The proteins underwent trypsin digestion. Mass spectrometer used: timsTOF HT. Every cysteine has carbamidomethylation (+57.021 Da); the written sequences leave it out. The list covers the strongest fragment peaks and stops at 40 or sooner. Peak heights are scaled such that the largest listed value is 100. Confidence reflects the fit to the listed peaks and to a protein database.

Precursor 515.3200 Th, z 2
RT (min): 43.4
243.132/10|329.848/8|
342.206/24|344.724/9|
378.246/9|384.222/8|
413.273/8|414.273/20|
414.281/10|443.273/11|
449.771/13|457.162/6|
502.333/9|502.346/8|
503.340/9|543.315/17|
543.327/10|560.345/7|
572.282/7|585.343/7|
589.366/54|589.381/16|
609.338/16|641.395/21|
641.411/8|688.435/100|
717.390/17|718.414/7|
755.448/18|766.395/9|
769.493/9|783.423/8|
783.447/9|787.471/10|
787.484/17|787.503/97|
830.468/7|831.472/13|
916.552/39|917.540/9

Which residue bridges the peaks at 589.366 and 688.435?
The gap amounts to 99.069; the matching residue is valine (V) at residue mass 99.068.

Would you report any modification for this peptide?
No reportable modification.

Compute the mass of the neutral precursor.
M = (m/z − 1.00728) × 2 = 1028.625 Da.

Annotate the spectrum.
688.435	y6
787.503	y7
589.366	y5
916.552	y8
342.206	b3
641.395	b6
449.771	y8-18^2
243.132	b2
344.724	y6^2
769.493	y7-18

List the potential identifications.
LEVVLSNKK [99%]

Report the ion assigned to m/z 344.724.
The signal at m/z 344.724 is annotated y6^2: the last 6 residues (VLSNKK), charge 2+.

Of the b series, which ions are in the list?
b2, b3 and b6.

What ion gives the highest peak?
At m/z 688.435: y6, corresponding to the last 6 residues (VLSNKK), charge 1+.

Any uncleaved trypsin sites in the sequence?
1 (after K8).